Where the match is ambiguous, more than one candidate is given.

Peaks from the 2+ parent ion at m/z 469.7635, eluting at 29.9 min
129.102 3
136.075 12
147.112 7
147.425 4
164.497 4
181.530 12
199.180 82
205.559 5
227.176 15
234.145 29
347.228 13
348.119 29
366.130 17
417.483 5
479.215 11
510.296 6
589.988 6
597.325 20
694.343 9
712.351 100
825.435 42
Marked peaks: 129.102 [y1-H2O], 136.075 [immonium Y], 147.112 [y1], 199.180 [a2], 227.176 [b2], 234.145 [y2], 347.228 [y3], 348.119 [internal-DSY-H2O], 366.130 [internal-DSY], 479.215 [internal-IDSY], 510.296 [y4], 597.325 [y5], 694.343 [y6-H2O], 712.351 [y6], 825.435 [y7]
Proposed sequence: IIDSYISK
Confidence: very strong, 99%
PTMs: none; Elemental formula: C43H71N9O14; Calculated mass: 937.5120 Da; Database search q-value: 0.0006; Measured neutral mass: 937.512 Da

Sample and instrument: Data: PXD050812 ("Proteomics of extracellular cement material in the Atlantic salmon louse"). Sample: Lepeophtheirus salmonis. Recorded for this sample: material: cement (egg string material); time: adult female; extract: SDS-PAGE gel band at 100 kDa. The proteins were cleaved with trypsin. MS/MS on Orbitrap Eclipse, fragmentation by HCD.